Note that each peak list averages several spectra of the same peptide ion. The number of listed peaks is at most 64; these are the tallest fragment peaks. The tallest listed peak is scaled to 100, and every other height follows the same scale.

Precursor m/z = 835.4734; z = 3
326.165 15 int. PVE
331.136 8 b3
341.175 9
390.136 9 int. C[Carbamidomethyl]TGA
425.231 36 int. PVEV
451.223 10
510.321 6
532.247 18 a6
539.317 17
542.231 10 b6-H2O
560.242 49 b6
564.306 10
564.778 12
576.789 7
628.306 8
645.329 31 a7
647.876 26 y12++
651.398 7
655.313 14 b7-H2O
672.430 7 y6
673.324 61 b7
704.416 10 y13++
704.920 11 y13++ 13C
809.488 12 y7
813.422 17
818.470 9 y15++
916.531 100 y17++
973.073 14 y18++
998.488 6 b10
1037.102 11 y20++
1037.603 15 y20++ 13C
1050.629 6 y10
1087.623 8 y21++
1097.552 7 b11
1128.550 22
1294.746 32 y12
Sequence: LGC[Carbamidomethyl]TGAIPVEVIPFGALHTLGLIR (good, 90%)
PTMs: carbamidomethylation on C3
Formula: C115H190N30O30S
Theoretical neutral mass: 2503.3985 Da
Explained intensity: 81%

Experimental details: The sample derives from Zea mays. Fragmentation type: CID.